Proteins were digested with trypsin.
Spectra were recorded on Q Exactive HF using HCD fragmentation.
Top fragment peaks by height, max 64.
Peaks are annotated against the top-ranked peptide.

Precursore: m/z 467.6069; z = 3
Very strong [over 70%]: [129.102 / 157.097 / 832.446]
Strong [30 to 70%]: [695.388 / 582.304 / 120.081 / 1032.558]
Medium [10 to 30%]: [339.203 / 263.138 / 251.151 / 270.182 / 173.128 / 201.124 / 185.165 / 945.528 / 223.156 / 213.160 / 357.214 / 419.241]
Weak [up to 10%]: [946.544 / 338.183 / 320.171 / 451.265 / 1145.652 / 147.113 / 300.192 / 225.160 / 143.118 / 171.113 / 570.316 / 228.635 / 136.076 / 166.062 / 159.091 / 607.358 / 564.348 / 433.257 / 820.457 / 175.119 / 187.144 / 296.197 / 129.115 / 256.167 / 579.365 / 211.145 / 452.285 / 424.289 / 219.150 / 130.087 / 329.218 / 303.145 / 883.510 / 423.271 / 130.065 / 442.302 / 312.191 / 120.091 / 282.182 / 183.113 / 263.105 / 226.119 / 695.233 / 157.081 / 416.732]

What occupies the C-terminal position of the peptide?
Phenylalanine, i.e. F.

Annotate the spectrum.
263.138 (y2), 419.241 (y3), 582.304 (y4), 695.388 (y5), 832.446 (y6), 416.732 (y6^2), 945.528 (y7), 1032.558 (y8), 1145.652 (y9), 157.097 (b2), 256.167 (b3), 129.102 (a2), 173.128 (internal LS-28), 183.113 (internal LS-18), 185.165 (internal VL-28), 201.124 (internal LS), 213.160 (internal VL), 223.156 (internal IH-28), 251.151 (internal IH), 270.182 (internal GVL), 282.182 (internal VLS-18), 300.192 (internal VLS), 320.171 (internal YR), 338.183 (internal SIH), 357.214 (internal GVLS), 433.257 (internal LYR), 451.265 (internal LSIH), 570.316 (internal HLYR), 120.081 (imm F), 129.115 (imm R), 136.076 (imm Y)

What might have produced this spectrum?
* VGVLSIHLYRPF (confident, 99%)

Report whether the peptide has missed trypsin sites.
Zero.